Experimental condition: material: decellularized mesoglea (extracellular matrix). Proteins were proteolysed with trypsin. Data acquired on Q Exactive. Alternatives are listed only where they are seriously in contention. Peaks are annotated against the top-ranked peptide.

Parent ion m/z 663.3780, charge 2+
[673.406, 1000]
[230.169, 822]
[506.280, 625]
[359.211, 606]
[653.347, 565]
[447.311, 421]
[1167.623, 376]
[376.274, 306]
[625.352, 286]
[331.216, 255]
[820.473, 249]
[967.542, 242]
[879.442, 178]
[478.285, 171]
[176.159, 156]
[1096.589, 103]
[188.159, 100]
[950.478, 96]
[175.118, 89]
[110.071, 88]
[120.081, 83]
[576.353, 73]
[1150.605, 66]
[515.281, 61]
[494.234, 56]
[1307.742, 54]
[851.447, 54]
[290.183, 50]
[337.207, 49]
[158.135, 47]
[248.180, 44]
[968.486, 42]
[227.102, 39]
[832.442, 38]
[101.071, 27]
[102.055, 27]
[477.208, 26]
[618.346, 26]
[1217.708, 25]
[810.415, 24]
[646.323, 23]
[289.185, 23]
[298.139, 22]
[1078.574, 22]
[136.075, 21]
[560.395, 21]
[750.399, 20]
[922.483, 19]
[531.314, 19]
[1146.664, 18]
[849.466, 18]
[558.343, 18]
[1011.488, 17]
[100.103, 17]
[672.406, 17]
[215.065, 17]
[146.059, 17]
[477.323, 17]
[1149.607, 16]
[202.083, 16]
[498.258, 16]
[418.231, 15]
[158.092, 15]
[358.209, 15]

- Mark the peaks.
  102.06: immonium E, 120.08: immonium F, 227.10: int. PE, 230.17: cleaved tag, 298.14: int. PEA, 331.22: a1, 337.21: y4++, 359.21: b1, 376.27: y1, 447.31: y2, 478.29: a2, 506.28: b2, 558.34: y3-H2O, 576.35: y3, 625.35: a3, 653.35: b3, 673.41: y4, 750.40: b4, 820.47: y5, 851.45: a5, 879.44: b5, 922.48: a6, 950.48: b6, 967.54: y6

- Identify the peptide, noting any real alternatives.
  [+229.1629]-EFFPEAK[+229.1629] (prob. 0.99)

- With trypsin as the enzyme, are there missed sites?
  It has none.

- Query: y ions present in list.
  y1, y2, y3, y4, y5 and y6.

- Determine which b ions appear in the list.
  b1, b2, b3, b4, b5 and b6.